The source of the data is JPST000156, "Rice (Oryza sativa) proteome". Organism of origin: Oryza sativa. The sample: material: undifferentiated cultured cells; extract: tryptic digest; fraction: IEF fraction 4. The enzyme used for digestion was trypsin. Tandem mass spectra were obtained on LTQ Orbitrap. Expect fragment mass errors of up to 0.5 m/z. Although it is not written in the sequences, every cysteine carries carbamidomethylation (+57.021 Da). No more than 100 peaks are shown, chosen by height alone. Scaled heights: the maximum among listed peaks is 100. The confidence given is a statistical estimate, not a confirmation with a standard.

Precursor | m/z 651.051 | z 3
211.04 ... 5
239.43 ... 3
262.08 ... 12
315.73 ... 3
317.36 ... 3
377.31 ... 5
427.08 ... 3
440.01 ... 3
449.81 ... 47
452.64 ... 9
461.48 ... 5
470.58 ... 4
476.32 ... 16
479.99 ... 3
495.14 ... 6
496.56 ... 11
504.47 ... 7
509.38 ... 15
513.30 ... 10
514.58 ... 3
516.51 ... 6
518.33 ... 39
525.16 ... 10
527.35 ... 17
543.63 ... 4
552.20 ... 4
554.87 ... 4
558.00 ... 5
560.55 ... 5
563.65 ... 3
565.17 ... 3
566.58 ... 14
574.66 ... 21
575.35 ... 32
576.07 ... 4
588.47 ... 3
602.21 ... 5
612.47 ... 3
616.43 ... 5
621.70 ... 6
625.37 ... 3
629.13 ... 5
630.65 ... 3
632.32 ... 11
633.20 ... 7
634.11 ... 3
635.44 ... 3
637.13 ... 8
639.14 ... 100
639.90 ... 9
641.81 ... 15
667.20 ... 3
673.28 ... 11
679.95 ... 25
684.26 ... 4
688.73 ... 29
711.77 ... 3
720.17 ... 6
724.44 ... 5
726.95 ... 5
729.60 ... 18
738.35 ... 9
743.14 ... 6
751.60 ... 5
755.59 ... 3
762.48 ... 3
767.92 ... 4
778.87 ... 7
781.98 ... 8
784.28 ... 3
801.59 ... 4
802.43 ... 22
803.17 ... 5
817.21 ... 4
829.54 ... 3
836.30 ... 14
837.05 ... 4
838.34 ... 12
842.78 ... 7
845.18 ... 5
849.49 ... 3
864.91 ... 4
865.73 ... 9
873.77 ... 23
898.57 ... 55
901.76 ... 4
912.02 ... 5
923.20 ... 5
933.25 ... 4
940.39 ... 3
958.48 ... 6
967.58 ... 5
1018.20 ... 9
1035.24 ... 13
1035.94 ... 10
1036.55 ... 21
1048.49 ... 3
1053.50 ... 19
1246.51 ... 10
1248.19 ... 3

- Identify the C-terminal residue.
  R, that is, arginine.

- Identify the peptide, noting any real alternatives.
  QFLSILHTIPLIVVDSR (prob. 99%)

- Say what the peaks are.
  262.08 (y2); 377.31 (y3); 449.81 (y8++); 476.32 (y4 or b4); 518.33 (b9-H2O++); 527.35 (b9++); 575.35 (y5); 625.37 (y11++); 632.32 (b11++); 679.95 (b12-H2O++); 729.60 (b13-H2O++ or y13-H2O++); 738.35 (y13++ or b13++); 781.98 (y14++); 801.59 (y7); 838.34 (y15++); 898.57 (y8); 1053.50 (b9)

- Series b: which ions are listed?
  b9 and b11.

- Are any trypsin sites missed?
  No site was missed.

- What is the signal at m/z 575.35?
  What appears at m/z 575.35 is y5, namely the last 5 residues (VVDSR), charge 1+.

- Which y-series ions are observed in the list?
  y2, y3, y5, y7, y8, y11, y14 and y15.